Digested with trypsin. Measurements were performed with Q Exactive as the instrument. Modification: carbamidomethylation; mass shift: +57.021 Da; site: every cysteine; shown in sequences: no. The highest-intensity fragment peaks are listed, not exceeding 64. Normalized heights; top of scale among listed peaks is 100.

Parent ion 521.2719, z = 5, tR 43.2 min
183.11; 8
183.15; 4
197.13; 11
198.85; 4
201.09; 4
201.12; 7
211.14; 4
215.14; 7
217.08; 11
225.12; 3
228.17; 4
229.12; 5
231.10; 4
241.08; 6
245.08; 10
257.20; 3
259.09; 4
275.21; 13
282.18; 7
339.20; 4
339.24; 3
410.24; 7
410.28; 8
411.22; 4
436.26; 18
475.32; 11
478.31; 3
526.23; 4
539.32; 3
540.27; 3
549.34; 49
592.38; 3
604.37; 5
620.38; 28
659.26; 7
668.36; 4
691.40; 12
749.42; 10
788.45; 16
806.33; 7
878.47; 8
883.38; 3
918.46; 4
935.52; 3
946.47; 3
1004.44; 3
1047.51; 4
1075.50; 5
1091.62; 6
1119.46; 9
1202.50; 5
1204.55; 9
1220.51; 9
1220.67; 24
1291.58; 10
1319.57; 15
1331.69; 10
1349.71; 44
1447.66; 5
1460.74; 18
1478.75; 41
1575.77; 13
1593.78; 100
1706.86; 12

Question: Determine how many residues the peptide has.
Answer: Residue count: 22.

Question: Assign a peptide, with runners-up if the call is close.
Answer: EVKPLAEEIDEEERFPSETVKK [high, 99%]

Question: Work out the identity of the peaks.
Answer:
- 275.21: y2
- 475.32: y4
- 604.37: y5
- 691.40: y6
- 788.45: y7
- 935.52: y8
- 1091.62: y9
- 1220.67: y10
- 1349.71: y11
- 1478.75: y12
- 1593.78: y13
- 1706.86: y14
- 918.46: y15^2
- 229.12: b2
- 257.20: y2-H2O
- 1331.69: y11-H2O
- 1460.74: y12-H2O
- 1575.77: y13-H2O
- 339.20: b3-H2O
- 436.26: b4-H2O
- 549.34: b5-H2O
- 620.38: b6-H2O
- 749.42: b7-H2O
- 878.47: b8-H2O
- 201.12: a2
- 183.15: internal PL-CO
- 201.09: internal AE
- 211.14: internal PL
- 217.08: internal SE
- 228.17: internal VK
- 231.10: internal ET
- 241.08: internal EE-H2O
- 245.08: internal DE
- 259.09: internal EE
- 282.18: internal PLA
- 339.24: internal KPL
- 410.28: internal KPLA
- 540.27: internal PLAEE

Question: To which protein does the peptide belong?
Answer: Cyclohex-1-ene-1-carbonyl-CoA dehydrogenase (bcd, A0A0B7GY05, Treponema phagedenis), residues 23 to 44.

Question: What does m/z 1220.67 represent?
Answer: The signal at m/z 1220.67 is annotated y10: the last 10 residues (ERFPSETVKK), charge 1+.